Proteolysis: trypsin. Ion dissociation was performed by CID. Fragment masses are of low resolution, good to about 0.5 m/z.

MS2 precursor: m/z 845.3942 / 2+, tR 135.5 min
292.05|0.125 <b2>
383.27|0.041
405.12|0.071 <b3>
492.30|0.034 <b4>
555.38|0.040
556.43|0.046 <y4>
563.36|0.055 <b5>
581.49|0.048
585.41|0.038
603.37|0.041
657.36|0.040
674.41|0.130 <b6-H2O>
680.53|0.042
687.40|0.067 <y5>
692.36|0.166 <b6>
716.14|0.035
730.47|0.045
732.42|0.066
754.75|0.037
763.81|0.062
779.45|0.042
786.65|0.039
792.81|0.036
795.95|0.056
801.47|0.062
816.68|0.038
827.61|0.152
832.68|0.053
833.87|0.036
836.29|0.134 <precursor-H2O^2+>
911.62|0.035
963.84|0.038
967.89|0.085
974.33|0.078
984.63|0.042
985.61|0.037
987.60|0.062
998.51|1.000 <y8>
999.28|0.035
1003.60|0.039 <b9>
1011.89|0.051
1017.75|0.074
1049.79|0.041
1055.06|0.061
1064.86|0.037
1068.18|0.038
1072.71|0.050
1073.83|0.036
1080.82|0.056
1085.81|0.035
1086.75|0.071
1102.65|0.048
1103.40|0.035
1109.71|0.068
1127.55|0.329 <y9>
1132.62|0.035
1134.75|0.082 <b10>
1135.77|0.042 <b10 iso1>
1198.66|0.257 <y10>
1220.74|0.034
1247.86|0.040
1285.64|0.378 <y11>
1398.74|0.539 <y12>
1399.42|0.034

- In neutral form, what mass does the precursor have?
  M = (m/z − 1.00728) × 2 = 1688.774 Da.

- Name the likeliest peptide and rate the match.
  YQLSAEPDVMDFFK
Posterior probability: 99%

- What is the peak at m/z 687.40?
  The identity of the m/z 687.40 peak is y5: the last 5 residues (MDFFK), charge 1+.

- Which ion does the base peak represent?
  The identity of the m/z 998.51 peak is y8: the last 8 residues (PDVMDFFK), charge 1+.